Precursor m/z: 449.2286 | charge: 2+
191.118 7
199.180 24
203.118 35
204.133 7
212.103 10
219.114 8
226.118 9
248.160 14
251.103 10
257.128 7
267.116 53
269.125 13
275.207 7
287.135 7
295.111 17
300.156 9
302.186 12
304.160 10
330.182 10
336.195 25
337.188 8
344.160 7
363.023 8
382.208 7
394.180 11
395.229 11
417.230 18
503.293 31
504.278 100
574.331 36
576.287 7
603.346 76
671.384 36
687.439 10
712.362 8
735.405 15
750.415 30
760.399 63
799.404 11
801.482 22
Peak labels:
mz,ion
304.160,y2
504.278,y4
603.346,y5
750.415,y6
295.111,b2
394.180,b3
287.135,y2-NH3
330.182,b3-CH4SO
576.287,b5-H2O
267.116,a2
417.230,precursor-CH4SO++
ID: M(+15.99)FVSLER
Certainty: confident
Mods: oxidation on M1 | Chemical formula: C39H64N10O12S | Monoisotopic mass: 896.4426 Da | Intensity explained: 42% | Backbone bonds with an ion: 4 of 6 | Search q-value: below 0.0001 | Protein's organism: Chlorobaculum tepidum | Neutral mass: 896.443 Da

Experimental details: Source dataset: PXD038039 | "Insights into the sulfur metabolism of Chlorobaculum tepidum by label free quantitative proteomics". Species of origin: Chlorobaculum tepidum TLS. Experimental condition: material: whole cell lysate; time: 40 hours post incubation. Protein cleavage by trypsin. Fragmented using HCD.